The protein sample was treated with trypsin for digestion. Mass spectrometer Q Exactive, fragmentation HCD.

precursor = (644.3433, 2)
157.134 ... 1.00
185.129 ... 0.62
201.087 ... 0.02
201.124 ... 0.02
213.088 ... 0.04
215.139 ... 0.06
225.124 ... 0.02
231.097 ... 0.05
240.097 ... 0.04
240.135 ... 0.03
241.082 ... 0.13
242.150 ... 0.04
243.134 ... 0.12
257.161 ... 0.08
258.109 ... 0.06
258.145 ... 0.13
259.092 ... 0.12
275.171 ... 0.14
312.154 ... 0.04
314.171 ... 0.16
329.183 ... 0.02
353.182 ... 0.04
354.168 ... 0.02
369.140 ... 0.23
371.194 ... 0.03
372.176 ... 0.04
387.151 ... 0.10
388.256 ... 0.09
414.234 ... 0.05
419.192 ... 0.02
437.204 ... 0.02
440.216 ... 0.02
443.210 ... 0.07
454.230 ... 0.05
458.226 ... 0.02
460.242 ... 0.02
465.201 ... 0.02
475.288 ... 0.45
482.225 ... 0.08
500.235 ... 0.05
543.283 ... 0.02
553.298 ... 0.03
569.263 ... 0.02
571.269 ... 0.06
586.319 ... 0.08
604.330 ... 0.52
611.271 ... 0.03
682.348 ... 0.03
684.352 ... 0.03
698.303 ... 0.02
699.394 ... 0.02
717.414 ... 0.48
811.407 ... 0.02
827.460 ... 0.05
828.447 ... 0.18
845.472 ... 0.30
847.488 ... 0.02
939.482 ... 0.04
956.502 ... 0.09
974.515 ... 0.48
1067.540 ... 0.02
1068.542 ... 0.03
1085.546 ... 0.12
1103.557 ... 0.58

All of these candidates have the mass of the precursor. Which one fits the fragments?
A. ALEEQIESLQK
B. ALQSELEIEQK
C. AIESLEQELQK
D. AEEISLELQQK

Answer: A

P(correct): 0.99
Peak annotations: 157.134 (a2), 185.129 (b2), 201.124 (internal SL), 215.139 (internal LE-CO), 225.124 (internal LE-H2O), 231.097 (internal EE-CO), 240.097 (internal EQ-H2O), 241.082 (internal EE-H2O), 242.150 (internal QI), 243.134 (internal LE), 257.161 (y2-H2O), 258.109 (internal EQ), 258.145 (y2-NH3), 259.092 (internal EE), 275.171 (y2), 314.171 (b3), 329.183 (internal SLQ), 353.182 (internal EQI-H2O), 354.168 (internal LEE-H2O), 369.140 (internal EEQ-H2O), 371.194 (internal EQI), 372.176 (internal LEE), 387.151 (internal EEQ), 388.256 (y3), 414.234 (y7-H2O^2), 443.210 (b4), 458.226 (internal QIES), 475.288 (y4), 500.235 (internal LEEQ), 543.283 (y9-H2O^2), 571.269 (b5), 586.319 (y5-H2O), 604.330 (y5), 684.352 (b6), 717.414 (y6), 827.460 (y7-H2O), 828.447 (y7-NH3), 845.472 (y7), 956.502 (y8-H2O), 974.515 (y8), 1085.546 (y9-H2O), 1103.557 (y9)